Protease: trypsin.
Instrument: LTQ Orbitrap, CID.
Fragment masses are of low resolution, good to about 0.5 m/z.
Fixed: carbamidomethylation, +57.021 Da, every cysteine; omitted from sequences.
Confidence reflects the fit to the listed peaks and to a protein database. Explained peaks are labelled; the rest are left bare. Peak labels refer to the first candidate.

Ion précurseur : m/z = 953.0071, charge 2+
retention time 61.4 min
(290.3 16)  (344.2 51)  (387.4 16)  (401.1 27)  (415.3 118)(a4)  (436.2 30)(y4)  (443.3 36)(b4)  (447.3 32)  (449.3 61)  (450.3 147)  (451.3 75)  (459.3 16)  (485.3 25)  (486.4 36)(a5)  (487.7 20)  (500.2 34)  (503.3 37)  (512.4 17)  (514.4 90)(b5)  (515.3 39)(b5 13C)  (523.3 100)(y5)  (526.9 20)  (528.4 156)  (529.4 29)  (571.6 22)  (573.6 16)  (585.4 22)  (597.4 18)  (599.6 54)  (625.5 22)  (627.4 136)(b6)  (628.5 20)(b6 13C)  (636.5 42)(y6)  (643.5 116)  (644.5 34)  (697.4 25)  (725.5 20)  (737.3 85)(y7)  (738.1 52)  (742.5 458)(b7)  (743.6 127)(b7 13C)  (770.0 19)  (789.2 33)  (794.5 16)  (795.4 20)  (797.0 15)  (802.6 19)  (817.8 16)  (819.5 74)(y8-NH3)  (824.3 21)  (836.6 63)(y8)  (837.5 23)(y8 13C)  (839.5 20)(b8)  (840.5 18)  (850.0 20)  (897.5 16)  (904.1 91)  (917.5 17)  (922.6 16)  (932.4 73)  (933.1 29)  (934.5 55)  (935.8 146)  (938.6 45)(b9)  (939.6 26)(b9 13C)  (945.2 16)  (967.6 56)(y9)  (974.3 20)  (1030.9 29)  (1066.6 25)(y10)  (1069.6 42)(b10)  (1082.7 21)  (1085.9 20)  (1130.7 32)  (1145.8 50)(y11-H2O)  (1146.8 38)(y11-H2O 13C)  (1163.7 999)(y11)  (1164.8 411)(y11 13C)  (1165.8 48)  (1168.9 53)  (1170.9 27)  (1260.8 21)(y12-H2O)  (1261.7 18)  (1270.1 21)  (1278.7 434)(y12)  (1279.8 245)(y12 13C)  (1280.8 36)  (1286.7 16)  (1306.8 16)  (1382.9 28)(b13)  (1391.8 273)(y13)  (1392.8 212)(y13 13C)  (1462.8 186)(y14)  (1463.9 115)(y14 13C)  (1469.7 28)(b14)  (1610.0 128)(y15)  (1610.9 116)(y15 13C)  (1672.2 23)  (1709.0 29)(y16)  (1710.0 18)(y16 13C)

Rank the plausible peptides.
1) VPVFALDPVMVTISSDSK, probability 98%

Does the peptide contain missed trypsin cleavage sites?
Zero missed sites.